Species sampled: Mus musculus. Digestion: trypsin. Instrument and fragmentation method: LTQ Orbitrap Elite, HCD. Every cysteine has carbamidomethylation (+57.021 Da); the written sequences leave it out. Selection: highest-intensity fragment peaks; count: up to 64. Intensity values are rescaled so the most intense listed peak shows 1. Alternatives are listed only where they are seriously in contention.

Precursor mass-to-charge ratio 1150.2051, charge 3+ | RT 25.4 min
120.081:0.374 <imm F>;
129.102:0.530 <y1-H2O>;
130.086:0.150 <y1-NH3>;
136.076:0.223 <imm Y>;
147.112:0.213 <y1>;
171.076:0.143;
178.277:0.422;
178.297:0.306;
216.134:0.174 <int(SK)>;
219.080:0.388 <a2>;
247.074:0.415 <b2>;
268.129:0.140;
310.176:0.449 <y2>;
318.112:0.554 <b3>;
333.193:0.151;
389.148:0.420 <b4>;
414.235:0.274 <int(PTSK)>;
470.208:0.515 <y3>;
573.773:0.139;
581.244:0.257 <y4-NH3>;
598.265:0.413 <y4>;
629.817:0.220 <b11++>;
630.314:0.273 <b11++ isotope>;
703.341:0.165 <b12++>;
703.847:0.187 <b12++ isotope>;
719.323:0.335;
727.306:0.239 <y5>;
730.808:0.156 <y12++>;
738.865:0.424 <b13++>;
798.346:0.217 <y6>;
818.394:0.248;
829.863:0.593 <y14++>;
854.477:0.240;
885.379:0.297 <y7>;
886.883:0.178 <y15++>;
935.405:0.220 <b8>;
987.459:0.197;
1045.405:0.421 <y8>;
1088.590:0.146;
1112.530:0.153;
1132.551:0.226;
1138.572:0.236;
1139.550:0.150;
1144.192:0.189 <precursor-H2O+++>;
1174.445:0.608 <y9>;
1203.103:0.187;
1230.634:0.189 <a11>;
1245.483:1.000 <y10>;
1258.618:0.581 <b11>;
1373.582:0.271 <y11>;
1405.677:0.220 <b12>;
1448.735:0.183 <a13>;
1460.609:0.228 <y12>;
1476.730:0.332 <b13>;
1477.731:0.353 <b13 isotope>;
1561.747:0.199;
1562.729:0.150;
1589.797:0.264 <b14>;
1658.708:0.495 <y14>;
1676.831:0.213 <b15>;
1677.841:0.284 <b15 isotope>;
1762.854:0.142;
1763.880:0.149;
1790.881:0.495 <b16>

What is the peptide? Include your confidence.
DMAAFNERPIIFALSNPTSKAECSAEQCYK, probability 0.99

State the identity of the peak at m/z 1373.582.
mz=1373.582; ion=y11; description=the last 11 residues (KAECSAEQCYK), charge 1+

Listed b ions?
b2, b3, b4, b8, b11, b12, b13, b14, b15 and b16.

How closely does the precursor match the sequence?
The expected m/z is 1150.2039, making the error +1.1 ppm.

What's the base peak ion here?
Peak at m/z 1245.483, assigned y10: the last 10 residues (AECSAEQCYK), charge 1+.